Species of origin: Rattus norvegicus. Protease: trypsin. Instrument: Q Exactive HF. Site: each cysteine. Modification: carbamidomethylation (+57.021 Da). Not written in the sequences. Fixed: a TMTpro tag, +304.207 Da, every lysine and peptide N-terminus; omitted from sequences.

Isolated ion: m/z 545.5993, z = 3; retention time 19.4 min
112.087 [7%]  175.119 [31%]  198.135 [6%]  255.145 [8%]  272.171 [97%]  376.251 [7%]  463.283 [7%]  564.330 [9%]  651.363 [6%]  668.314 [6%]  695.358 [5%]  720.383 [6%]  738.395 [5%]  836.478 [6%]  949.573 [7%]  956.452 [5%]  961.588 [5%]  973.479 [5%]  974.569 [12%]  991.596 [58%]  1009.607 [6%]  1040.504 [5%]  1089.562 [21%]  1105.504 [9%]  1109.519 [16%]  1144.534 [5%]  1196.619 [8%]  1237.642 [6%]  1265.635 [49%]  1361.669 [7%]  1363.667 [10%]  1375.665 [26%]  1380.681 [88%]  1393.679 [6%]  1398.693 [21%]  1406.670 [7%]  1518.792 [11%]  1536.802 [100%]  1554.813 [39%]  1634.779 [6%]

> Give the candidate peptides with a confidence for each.
#1 ASTSSSGSARS(+79.97)PR (probable)

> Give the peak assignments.
175.119	y1
272.171	y2
376.251	b1
463.283	b2
564.330	b3
651.363	b4
738.395	b5
1196.619	b10
255.145	y2-NH3
973.479	y10-H3PO4
720.383	b5-H2O
1265.635	b11-H3PO4
1634.779	p
112.087	R-NH3 immonium

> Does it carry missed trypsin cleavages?
The chain stayed uncut after R10, which makes 1.

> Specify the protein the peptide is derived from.
Extracellular leucine-rich repeat and fibronectin type III domain containing 1 (Elfn1, D3ZZ44), residues 640 to 652.

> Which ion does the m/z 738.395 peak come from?
The peak at m/z 738.395 is the ion b5, which here means the first 5 residues (ASTSS), charge 1+.

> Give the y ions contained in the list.
y1 and y2.